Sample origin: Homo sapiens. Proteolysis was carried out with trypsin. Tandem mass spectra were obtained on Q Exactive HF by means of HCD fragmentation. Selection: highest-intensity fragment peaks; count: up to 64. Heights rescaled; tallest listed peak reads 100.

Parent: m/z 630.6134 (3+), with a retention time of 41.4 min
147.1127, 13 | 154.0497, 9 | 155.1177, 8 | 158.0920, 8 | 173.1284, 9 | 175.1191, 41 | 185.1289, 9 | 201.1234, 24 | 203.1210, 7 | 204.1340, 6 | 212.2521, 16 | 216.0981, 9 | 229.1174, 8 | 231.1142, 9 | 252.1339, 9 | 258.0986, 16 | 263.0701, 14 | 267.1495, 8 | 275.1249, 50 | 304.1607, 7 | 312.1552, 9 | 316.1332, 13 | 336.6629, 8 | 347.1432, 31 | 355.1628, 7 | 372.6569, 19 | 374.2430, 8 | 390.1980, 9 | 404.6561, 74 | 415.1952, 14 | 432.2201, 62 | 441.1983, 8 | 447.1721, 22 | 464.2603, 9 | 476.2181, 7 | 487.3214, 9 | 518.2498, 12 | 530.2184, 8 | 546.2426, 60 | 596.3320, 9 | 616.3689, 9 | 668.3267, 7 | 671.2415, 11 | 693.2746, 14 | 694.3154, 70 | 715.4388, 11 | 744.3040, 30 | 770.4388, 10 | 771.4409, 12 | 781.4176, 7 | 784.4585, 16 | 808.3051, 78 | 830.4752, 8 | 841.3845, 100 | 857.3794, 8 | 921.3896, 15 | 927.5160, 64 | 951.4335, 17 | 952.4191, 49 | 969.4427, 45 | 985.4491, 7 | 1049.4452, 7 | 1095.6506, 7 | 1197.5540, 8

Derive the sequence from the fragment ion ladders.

A neutral mass of 1888.818 Da follows from the precursor at m/z 630.6134 with charge 3+.

y ions in order from the C-terminus, measured from water plus a proton (19.018):
y1 175.1191: +156.1013 = R
y2 304.1607: +129.0416 = E
y3 432.2201: +128.0594 = Q
y5 694.3154: +262.0953 = perhaps D + F, or M + M (order unknown)
y6 841.3845: +147.0691 = F
y7 969.4427: +128.0582 = Q
y9 1197.5540: +228.1113 = perhaps D + L/I, or E + V, or M + P (order unknown)
Final y -> MH+: 692.27 = a gap (residues unknown)

b ions: N-terminus first, starting mass one proton (1.007):
b2 275.1249: +274.1176 = perhaps H + H
b4 447.1721: +172.0472 = perhaps D + G (order unknown)
b5 546.2426: +99.0705 = V
b6 693.2746: +147.0320 = M(+15.99)
b7 808.3051: +115.0305 = D
b8 921.3896: +113.0845 = L/I
b9 1049.4452: +128.0556 = Q

Together the steps give [274.1176][172.0472]VM[+15.9949]DLQF[262.0953]QER, with each open stretch written as its mass. Read L as L or I.

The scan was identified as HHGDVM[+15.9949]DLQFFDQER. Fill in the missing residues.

Gap 274.1176 -> HH (274.118)
Gap 172.0472 -> GD (172.048)
Gap 262.0953 -> FD (262.095)
Total: 1888.816 Da calculated, 1888.818 Da from the precursor.

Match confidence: confident
What each peak is:
m/z 175.1191: y1
m/z 304.1607: y2
m/z 432.2201: y3
m/z 694.3154: y5
m/z 841.3845: y6
m/z 969.4427: y7
m/z 1197.5540: y9
m/z 275.1249: b2
m/z 447.1721: b4
m/z 546.2426: b5
m/z 693.2746: b6
m/z 347.1432: b6^2
m/z 808.3051: b7
m/z 404.6561: b7^2
m/z 921.3896: b8
m/z 1049.4452: b9
m/z 158.0920: y1-NH3
m/z 415.1952: y3-NH3
m/z 530.2184: y4-NH3
m/z 951.4335: y7-H2O
m/z 952.4191: y7-NH3
m/z 476.2181: y7-H2O^2
m/z 744.3040: b7-CH4SO
m/z 985.4491: b9-CH4SO
m/z 518.2498: a5
m/z 201.1234: internal DL-CO
m/z 229.1174: internal DL
m/z 263.0701: internal M[+15.9949]D
Likely co-fragmented peptide: VSM[+15.9949]PDVELNLK/2 at m/z 630.83, with y1 147.1127, y3 374.2430, y4 487.3214, y5 616.3689, y6 715.4388, y8 927.5160